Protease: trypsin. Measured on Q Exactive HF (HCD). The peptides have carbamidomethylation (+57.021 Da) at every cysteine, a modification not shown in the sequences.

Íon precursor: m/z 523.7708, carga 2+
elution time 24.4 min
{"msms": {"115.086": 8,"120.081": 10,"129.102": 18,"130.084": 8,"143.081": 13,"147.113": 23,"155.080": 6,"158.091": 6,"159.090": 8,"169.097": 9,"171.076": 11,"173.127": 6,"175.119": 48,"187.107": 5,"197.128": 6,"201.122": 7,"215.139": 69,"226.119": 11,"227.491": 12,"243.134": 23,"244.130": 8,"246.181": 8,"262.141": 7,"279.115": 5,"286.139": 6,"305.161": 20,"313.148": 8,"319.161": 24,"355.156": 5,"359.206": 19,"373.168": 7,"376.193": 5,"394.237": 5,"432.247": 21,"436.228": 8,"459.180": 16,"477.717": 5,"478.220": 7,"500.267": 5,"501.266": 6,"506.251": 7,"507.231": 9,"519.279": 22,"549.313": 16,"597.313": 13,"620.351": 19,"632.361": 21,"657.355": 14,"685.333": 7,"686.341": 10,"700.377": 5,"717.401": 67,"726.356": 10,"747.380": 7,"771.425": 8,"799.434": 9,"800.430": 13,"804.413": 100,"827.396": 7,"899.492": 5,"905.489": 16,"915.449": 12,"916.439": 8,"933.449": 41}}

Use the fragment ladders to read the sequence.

The precursor ion (m/z 523.7708, charge 2+) has a neutral mass of 1045.527 Da.

The y ions, taken from the C-terminus, build up from water plus a proton (19.018):
y1 147.113: +128.095 = K
y2 262.141: +115.028 = D
y3 319.161: +57.020 = G
y4 432.247: +113.086 = L/I
y5 519.279: +87.032 = S
y6 632.361: +113.082 = L/I
y7 747.380: +115.019 = D
y8 804.413: +57.033 = G
y9 933.449: +129.036 = E
Subtracting the last y ion from MH+: 113.09 = L/I

We match the spectrum to LEGDLSLGDK, calculated mass 1045.529 Da. Telling L from I takes more than these masses.

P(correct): 0.99
Matched peaks:
  147.11 y1
  262.14 y2
  319.16 y3
  432.25 y4
  519.28 y5
  632.36 y6
  747.38 y7
  804.41 y8
  933.45 y9
  243.13 b2
  129.10 y1-H2O
  130.08 y1-NH3
  244.13 y2-H2O
  501.27 y5-H2O
  915.45 y9-H2O
  916.44 y9-NH3
  215.14 a2
  173.13 int LS-CO
  201.12 int LS
  286.14 int GDL